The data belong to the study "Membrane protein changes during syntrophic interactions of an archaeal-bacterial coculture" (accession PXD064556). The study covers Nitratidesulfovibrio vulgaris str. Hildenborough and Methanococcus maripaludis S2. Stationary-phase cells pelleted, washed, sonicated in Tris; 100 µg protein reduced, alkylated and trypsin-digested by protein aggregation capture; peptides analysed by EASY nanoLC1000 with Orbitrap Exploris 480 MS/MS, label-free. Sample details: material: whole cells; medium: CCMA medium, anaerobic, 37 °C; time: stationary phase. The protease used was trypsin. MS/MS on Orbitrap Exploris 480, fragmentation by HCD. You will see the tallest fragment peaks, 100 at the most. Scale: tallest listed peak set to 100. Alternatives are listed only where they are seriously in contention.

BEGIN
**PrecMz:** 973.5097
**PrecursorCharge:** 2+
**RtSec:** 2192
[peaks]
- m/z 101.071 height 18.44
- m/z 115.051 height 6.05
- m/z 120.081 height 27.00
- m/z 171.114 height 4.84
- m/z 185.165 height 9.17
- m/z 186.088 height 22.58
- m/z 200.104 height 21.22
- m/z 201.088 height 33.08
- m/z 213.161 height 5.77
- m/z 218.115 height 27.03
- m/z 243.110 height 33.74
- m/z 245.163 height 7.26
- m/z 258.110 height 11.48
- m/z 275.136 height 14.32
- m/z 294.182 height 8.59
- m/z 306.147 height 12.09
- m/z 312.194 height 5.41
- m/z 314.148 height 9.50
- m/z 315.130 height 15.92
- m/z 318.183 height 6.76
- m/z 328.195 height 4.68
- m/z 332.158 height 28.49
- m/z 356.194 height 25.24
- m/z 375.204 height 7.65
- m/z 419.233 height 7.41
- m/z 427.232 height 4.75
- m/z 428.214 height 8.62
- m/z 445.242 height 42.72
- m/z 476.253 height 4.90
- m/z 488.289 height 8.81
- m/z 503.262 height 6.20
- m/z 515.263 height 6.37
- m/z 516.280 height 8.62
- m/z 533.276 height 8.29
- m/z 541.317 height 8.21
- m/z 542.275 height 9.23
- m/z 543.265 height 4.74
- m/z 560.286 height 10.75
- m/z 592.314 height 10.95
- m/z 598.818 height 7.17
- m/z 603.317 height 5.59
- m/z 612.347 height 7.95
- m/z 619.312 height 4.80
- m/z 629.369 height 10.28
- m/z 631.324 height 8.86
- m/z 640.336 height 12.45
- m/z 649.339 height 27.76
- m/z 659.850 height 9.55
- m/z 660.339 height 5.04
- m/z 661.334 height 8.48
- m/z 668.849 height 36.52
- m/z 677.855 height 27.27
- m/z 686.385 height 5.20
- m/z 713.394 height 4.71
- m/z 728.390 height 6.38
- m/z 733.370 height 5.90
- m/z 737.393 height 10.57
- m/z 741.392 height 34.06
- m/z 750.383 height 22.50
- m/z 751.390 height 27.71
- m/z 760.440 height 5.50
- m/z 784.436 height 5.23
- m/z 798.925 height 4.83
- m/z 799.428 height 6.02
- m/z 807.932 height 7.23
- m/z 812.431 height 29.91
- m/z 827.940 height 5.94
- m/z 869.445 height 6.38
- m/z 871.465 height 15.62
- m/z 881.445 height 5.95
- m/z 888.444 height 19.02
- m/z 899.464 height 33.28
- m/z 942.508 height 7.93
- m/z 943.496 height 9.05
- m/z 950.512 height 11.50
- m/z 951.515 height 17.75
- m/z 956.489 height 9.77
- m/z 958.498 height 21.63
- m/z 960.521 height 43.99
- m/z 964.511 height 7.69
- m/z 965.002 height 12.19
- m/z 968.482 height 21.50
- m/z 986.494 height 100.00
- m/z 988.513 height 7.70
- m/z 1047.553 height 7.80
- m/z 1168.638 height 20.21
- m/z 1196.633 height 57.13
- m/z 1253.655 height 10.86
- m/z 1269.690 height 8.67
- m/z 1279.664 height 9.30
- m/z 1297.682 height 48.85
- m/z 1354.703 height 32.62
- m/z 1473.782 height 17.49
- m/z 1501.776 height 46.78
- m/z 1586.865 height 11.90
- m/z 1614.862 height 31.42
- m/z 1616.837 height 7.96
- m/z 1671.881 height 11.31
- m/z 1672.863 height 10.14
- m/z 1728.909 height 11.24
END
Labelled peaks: {"218.115": "y2+ +QA", "275.136": "y3+ +G", "332.158": "y4+ +G", "445.242": "y5+ +L", "592.314": "y6+ +F", "649.339": "y7+ +G", "750.383": "y8+ +T", "960.521": "y10+ +PL", "1047.553": "y11+ +S", "213.161": "b2+ +VL", "541.317": "b5+ +DGR", "612.347": "b6+ +A", "741.392": "b7+ +E", "812.431": "b8+ +A", "899.464": "b9+ +S", "986.494": "b10+ +S", "542.275": "b11++ +P", "1196.633": "b12+ +L", "598.818": "b12++", "1297.682": "b13+ +T", "1354.703": "b14+ +G", "677.855": "b14++", "1501.776": "b15+ +F", "751.390": "b15++", "1614.862": "b16+ +L", "807.932": "b16++", "1671.881": "b17+ +G", "1728.909": "b18+ +G", "200.104": "y2-H2O+", "201.088": "y2-NH3+", "258.110": "y3-NH3+", "314.148": "y4-H2O+", "315.130": "y4-NH3+", "428.214": "y5-NH3+", "942.508": "y10-H2O+", "943.496": "y10-NH3+", "881.445": "b9-H2O+", "968.482": "b10-H2O+", "533.276": "b11-H2O++", "1279.664": "b13-H2O+", "640.336": "b13-H2O++", "668.849": "b14-H2O++", "798.925": "b16-H2O++", "185.165": "a2+", "713.394": "a7+", "784.436": "a8+", "871.465": "a9+", "958.498": "a10+", "1168.638": "a12+", "1269.690": "a13+", "1473.782": "a15+", "1586.865": "a16+", "964.511": "prec-H2O++", "965.002": "prec-NH3++", "115.051": "internal-GG", "171.114": "internal-LG", "186.088": "internal-GQ", "243.110": "internal-GGQ", "294.182": "internal-PLT-H2O", "306.147": "internal-TGF", "312.194": "internal-PLT", "318.183": "internal-GFL", "356.194": "internal-LGGQ", "375.204": "internal-GFLG", "419.233": "internal-LTGF", "516.280": "internal-PLTGF", "629.369": "internal-PLTGFL", "101.071": "imm(Q)", "120.081": "imm(F)", "799.428": "b16-H2O++ isotope"}
Match: VLDGRAEASSPLTGFLGGQA
ID confidence: 99%
Modified residues: none | Mass error: +7.4 ppm | Source protein: Thiazole synthase (thiG, Q72AA3) | Precursor neutral mass: 1945.005 Da